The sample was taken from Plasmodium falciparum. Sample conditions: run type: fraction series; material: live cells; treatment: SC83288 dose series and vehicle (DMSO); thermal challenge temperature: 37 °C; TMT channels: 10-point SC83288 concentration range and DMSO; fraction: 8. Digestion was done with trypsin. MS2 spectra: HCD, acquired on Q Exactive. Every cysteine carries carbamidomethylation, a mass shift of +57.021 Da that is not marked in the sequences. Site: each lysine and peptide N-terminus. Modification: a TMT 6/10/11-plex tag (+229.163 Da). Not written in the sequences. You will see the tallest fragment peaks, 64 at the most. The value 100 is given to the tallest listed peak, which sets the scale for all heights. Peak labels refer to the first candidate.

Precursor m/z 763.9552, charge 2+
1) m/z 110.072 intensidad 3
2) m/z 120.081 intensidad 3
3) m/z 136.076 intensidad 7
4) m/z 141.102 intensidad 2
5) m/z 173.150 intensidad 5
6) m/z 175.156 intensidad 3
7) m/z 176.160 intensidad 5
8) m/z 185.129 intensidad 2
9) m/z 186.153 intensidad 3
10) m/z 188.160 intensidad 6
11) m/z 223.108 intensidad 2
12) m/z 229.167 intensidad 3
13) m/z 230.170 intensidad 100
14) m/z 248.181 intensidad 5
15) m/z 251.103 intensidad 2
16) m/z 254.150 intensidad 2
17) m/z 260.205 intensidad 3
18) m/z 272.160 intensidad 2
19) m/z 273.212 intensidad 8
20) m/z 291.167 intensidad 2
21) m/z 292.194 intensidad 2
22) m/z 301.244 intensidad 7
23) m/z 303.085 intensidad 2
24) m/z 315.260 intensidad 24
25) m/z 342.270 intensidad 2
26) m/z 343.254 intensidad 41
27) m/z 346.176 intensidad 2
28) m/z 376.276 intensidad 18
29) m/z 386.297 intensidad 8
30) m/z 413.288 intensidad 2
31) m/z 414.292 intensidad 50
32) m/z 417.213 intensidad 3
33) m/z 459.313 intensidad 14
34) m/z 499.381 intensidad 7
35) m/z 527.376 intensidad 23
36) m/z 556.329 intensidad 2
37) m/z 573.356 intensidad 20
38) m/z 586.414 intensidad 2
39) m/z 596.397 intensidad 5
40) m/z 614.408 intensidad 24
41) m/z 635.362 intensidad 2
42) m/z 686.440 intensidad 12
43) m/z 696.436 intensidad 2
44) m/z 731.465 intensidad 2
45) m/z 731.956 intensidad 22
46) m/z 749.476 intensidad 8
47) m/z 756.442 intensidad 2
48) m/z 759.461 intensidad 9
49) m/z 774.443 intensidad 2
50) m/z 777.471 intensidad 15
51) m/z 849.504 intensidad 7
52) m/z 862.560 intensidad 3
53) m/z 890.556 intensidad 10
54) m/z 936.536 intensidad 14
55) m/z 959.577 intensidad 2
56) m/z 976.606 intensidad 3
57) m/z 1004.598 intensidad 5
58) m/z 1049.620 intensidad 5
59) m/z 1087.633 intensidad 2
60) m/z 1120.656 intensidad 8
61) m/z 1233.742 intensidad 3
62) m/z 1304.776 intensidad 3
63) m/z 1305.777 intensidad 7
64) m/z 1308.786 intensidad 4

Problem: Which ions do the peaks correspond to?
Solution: 376.28 y1, 343.25 b1, 414.29 b2, 527.38 b3, 614.41 b4, 777.47 b5, 890.56 b6, 1004.60 b7, 459.31 y2-CH4SO, 573.36 y3-CH4SO, 686.44 y4-CH4SO, 849.50 y5-CH4SO, 936.54 y6-CH4SO, 1049.62 y7-CH4SO, 1120.66 y8-CH4SO, 596.40 b4-H2O, 759.46 b5-H2O, 1087.63 b8-CH4SO, 315.26 a1, 386.30 a2, 499.38 a3, 586.41 a4, 749.48 a5, 862.56 a6, 976.61 a7, 731.96 p-CH4SO^2, 185.13 internal AI, 223.11 internal SY-CO, 251.10 internal SY, 254.15 internal AIS-H2O, 272.16 internal AIS, 136.08 imm(Y), 230.17 whole tag

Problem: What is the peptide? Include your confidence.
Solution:
1. LAISYINM(ox)K (99%)

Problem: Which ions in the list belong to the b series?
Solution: b1, b2, b3, b4, b5, b6 and b7.

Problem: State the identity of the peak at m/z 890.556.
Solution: Assignment for m/z 890.556: b6, i.e. the first 6 residues (LAISYI), charge 1+.

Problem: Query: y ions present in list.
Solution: y1.

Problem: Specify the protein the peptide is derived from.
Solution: Hsp70-Hsp90 organising protein (HOP, Q8ILC1), residues 324 to 332.